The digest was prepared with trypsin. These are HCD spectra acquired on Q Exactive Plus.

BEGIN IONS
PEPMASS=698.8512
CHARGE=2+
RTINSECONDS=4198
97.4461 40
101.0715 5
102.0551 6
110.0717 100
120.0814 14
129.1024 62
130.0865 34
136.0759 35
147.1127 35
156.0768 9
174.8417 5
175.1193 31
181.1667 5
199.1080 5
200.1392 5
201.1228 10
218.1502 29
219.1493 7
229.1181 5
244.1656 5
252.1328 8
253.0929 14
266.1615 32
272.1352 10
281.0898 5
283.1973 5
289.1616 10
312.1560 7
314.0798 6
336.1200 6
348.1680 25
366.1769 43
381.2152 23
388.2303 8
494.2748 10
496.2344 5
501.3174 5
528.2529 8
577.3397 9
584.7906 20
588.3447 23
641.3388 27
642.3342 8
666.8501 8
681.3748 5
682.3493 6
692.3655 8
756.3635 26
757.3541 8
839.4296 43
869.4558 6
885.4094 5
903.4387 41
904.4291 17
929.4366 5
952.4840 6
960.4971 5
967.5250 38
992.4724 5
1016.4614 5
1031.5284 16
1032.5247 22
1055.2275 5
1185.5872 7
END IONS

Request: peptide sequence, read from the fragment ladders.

Precursor m/z = 698.8512, charge = 2+, neutral mass = 1395.688 Da.

Take water plus a proton (19.018) as the start and read the y series from the C-terminus:
y1 147.1127: +128.0949 = K
y2 218.1502: +71.0375 = A
y3 381.2152: +163.0650 = Y
y4 528.2529: +147.0377 = M(+15.99)
y? 903.4387: +375.1858 = an open gap
y? 1031.5284: +128.0897 = K
From the last y ion up to MH+: 365.17 = an open gap

b fragments, read from the N-terminus, starting with one proton (1.007):
b2 229.1181: +228.1108 = maybe D + L/I, or E + V, or M + P; order not shown
b3 366.1769: +137.0588 = H
b4 494.2748: +128.0979 = K
b5 641.3388: +147.0640 = F
b6 756.3635: +115.0247 = D
b7 869.4558: +113.0923 = L/I

Sequence with mass gaps: {228.1108}HKFDLM[Oxidation]YAK. I and L are not distinguished.

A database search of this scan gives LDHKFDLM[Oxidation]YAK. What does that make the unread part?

228.1108 Da is LD, whose residues add up to 228.111.
The peptide's calculated mass is 1395.686 Da.

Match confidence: secure
Labelled peaks: 147.1127 is y_1, 218.1502 is y_2, 381.2152 is y_3, 528.2529 is y_4, 903.4387 is y_7, 1031.5284 is y_8, 584.7906 is y_9^2, 229.1181 is b_2, 366.1769 is b_3, 494.2748 is b_4, 641.3388 is b_5, 756.3635 is b_6, 869.4558 is b_7, 129.1024 is y_1-18, 130.0865 is y_1-17, 200.1392 is y_2-18, 577.3397 is y_5-64, 692.3655 is y_6-64, 839.4296 is y_7-64, 885.4094 is y_7-18, 967.5250 is y_8-64, 348.1680 is b_3-18, 952.4840 is b_8-64, 201.1228 is a_2, 666.8501 is precursor-64^2, 253.0929 is internal-DH, 266.1615 is internal-HK, 110.0717 is immonium H, 120.0814 is immonium F, 136.0759 is immonium Y